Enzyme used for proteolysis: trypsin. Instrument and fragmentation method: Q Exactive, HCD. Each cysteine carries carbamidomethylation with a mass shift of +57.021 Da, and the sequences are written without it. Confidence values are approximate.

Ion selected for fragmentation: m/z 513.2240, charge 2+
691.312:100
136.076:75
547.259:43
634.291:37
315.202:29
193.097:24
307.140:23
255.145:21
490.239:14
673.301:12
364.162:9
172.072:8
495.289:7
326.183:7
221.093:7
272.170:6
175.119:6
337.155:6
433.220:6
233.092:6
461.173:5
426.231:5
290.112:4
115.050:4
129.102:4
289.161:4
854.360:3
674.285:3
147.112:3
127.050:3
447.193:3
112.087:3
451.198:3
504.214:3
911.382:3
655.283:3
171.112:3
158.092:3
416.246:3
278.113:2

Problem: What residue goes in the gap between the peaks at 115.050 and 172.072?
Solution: Peak-to-peak difference 57.022; matches glycine (G), residue mass 57.021.

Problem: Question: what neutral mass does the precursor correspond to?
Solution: 1024.433 Da, found by subtracting 1.00728 from the m/z and multiplying the difference by 2.

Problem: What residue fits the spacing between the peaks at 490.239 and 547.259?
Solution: Gap of 57.020 observed, consistent with residue mass 57.021 for glycine (G).

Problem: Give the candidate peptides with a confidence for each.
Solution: GGGYGSGGGSGGR
Confidence: 99%

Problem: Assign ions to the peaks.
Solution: 175.119 (y1), 289.161 (y3), 433.220 (y5), 490.239 (y6), 547.259 (y7), 634.291 (y8), 691.312 (y9), 115.050 (b2), 172.072 (b3), 158.092 (y1-NH3), 673.301 (y9-H2O), 674.285 (y9-NH3), 337.155 (y9-H2O++), 447.193 (y11-H2O++), 461.173 (b6-H2O), 504.214 (prec-H2O++), 193.097 (GY-CO internal), 221.093 (GY internal), 278.113 (GGY internal), 112.087 (immonium R-NH3), 136.076 (immonium Y)

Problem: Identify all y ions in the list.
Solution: y1, y3, y5, y6, y7, y8 and y9.

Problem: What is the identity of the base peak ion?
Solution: m/z 691.312 = y9; the last 9 residues (GSGGGSGGR), charge 1+.

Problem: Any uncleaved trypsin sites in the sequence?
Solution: None were missed.